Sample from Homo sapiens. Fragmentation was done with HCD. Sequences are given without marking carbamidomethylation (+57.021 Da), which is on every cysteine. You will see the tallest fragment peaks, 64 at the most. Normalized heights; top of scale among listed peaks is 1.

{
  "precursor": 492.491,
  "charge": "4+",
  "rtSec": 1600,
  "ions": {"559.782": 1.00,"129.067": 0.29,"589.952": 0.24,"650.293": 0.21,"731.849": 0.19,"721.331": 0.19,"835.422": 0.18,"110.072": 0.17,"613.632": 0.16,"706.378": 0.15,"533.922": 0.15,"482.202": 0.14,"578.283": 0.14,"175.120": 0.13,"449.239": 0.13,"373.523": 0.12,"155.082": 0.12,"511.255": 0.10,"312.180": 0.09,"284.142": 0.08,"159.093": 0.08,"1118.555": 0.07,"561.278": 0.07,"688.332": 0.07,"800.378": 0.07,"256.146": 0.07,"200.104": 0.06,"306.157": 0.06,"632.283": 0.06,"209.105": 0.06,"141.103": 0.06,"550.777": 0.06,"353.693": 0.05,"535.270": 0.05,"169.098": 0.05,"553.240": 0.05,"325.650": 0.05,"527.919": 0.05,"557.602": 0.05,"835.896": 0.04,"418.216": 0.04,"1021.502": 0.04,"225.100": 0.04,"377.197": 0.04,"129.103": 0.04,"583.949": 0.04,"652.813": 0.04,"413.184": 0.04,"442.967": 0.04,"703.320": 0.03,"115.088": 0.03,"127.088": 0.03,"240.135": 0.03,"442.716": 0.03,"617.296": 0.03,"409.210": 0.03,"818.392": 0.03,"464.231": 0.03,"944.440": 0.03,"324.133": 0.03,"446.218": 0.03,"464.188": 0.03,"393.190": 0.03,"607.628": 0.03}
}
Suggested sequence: GAAPAHSAADPWEKEHHR
Certainty: near certain
Competing matches: none close
Mods: none
Formula: C85H123N29O26
Monoisotopic mass: 1965.9194 Da
Share of listed intensity explained: 79%
Backbone bonds with an ion: 16 of 17
From protein: Protein PIMREG (PIMREG, Q9BSJ6)
Organism: Homo sapiens
Neutral mass: 1965.935 Da
Order taken from the database: G1-A2
Ions assigned:
mz,ion
110.072,Imm-H
129.067,b2
141.103,int. AP-28
159.093,Imm-W
169.098,int. AP
175.120,y1
200.104,b3
209.105,int. AH
225.100,int. HS
240.135,int. AAP
256.146,int. PW-28
284.142,int. PW
306.157,int. PAH
312.180,y2
353.693,y5^2+
373.523,y8^3+
377.197,int. APAH
393.190,int. PAHS
409.210,y6-18^2+
413.184,int. PWE
418.216,y6^2+
442.716,y15^4+
442.967,y15^4+ iso1
449.239,y3
464.231,int. PAHSA
511.255,y7^2+
533.922,y13^3+
535.270,int. PAHSAA
550.777,y8-18^2+
557.602,y14^3+
559.782,y8^2+
578.283,y4
589.952,y15^3+
613.632,y16^3+
617.296,y9^2+
652.813,y10^2+
688.332,y11^2+
706.378,y5
731.849,y12^2+
800.378,y13^2+
818.392,y6-17
835.422,y6
835.896,y14^2+
1021.502,y7
1118.555,y8